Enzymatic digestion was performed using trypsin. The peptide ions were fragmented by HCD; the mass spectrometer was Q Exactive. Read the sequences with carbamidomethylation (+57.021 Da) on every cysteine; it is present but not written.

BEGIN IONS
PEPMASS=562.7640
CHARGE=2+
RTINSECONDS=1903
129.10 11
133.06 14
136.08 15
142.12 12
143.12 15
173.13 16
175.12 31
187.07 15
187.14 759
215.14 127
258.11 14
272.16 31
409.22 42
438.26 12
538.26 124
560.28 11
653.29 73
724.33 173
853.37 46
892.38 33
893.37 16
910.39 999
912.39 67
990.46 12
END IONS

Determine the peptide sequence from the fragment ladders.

Given a precursor m/z of 562.7640 and a charge of 2+, the neutral mass equals 1123.513 Da.

y ions read from the C-terminal end; the starting point is water plus a proton (19.018):
y1 175.12: +156.10 = R
y3 409.22: +234.10 = perhaps A + Y, or F + S, or H + P (order unknown)
y4 538.26: +129.04 = E
y5 653.29: +115.03 = D
y6 724.33: +71.04 = A
y7 853.37: +129.04 = E
y8 910.39: +57.02 = G
Last y -> MH+ (whole peptide): 214.13 = perhaps L/I + T (order unknown)

b fragments, read from the N-terminus, starting with one proton (1.007):
b2 215.14: +214.13 = perhaps L/I + T (order unknown)
b3 272.16: +57.02 = G

So far the sequence reads <gap 214.13>GEADE<gap 234.10>R, with masses in place of the unread parts.

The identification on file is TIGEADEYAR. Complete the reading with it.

Gap 214.13 -> TI (214.132)
Gap 234.10 -> YA (234.100)
The peptide's calculated mass is 1123.515 Da.

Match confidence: near certain, 99%
Peak identities:
m/z 910.39: y8+
m/z 187.14: a2+
m/z 724.33: y6+
m/z 215.14: b2+
m/z 538.26: y4+
m/z 653.29: y5+
m/z 853.37: y7+
m/z 409.22: y3+
m/z 892.38: y8-H2O+
m/z 272.16: b3+
m/z 175.12: y1+
m/z 893.37: y8-NH3+
m/z 136.08: Imm-Y
m/z 187.07: int GE
m/z 258.11: int GEA